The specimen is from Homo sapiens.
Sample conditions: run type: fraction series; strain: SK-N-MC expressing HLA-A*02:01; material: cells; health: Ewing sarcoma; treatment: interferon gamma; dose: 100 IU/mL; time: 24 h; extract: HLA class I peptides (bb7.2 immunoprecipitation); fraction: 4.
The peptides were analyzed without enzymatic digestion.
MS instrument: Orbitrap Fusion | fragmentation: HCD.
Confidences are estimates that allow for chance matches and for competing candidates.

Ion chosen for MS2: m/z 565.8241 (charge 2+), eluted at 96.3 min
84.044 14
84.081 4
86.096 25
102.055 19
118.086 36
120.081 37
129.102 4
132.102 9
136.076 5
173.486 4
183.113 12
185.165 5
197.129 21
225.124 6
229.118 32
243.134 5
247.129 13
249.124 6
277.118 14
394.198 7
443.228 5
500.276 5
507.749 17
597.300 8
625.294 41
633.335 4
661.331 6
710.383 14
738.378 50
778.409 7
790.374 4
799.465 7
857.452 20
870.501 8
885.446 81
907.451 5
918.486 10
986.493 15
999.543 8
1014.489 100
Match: VLWRMIAEL
Estimated confidence: 90%
Not ruled out: none
Formula: C53H87N13O12S | Theoretical neutral mass: 1129.6318 Da | Explained intensity: 16% | Bond coverage: 4 of 8
Peak annotations:
84.044 14 E-H2O immonium
84.081 4 ?
86.096 25 L/I immonium
102.055 19 E immonium
118.086 36 ?
120.081 37 ?
129.102 4 ?
132.102 9 y1+
136.076 5 ?
173.486 4 ?
183.113 12 ?
185.165 5 a2+
197.129 21 ?
225.124 6 ?
229.118 32 ?
243.134 5 y2-H2O+
247.129 13 ?
249.124 6 ?
277.118 14 ?
394.198 7 ?
443.228 5 ?
500.276 5 b8++
507.749 17 ?
597.300 8 ?
625.294 41 ?
633.335 4 ?
661.331 6 ?
710.383 14 ?
738.378 50 ?
778.409 7 ?
790.374 4 ?
799.465 7 b6+
857.452 20 ?
870.501 8 b7+
885.446 81 ?
907.451 5 ?
918.486 10 y7+
986.493 15 ?
999.543 8 b8+
1014.489 100 ?